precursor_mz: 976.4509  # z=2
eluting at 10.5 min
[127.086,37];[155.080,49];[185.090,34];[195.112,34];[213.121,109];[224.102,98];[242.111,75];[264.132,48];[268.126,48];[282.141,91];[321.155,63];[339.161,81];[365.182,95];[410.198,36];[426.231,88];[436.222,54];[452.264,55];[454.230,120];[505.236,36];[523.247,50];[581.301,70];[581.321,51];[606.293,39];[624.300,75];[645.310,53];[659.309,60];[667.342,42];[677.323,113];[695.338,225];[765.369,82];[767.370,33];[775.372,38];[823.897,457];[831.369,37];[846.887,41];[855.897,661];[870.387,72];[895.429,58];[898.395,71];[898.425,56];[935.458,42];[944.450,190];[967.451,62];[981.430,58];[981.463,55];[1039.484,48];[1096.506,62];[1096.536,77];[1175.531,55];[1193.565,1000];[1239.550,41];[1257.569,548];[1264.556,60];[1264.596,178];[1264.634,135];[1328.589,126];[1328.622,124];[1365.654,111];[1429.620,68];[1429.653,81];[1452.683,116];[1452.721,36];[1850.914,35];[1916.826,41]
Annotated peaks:
  213.121 y2 +PP
  645.310 y5 +ERM[Oxidation]
  831.369 y7 +GE
  1257.569 y13
  1328.589 y14 +A
  1429.653 y15 +T
  855.897 y18(2+) +PPS
  155.080 b2 +GP
  242.111 b3 +S
  339.161 b4 +P
  436.222 b5 +P
  523.247 b6 +S
  624.300 b7 +T
  695.338 b8 +A
  870.387 b19(2+)
  195.112 y2-H2O
  452.264 y4-CH4SO
  581.301 y5-CH4SO
  767.370 y7-CH4SO
  895.429 y9-CH4SO
  1039.484 y11-CH4SO
  1096.506 y12-CH4SO
  1193.565 y13-CH4SO
  1239.550 y13-H2O
  1264.596 y14-CH4SO
  1365.654 y15-CH4SO
  1452.683 y16-CH4SO
  823.897 y18-CH4SO(2+)
  846.887 y18-H2O(2+)
  224.102 b3-H2O
  321.155 b4-H2O
  505.236 b6-H2O
  606.293 b7-H2O
  677.323 b8-H2O
  127.086 a2
  667.342 a8
  944.450 precursor-CH4SO(2+)
  967.451 precursor-H2O(2+)
  185.090 int(PS)
  264.132 int(PSP-H2O)
  282.141 int(PSP)
  454.230 int(PPSTA)
Likeliest peptide: GPSPPSTAPGGSGAGEERM[Oxidation]PP
Posterior probability: 99%
Chemical formula: C80H126N24O31S
Error: +6.7 ppm
Share of listed intensity explained: 80%
Backbone bonds with an ion: 10 of 20
Observed mass: 1950.887 Da
Order taken from the database: G1-P2, P9-A14, G15-E16, E17-M19

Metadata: This sample is of Homo sapiens origin. Proteolytic digestion was not part of the sample preparation. Which instrument? TripleTOF 5600.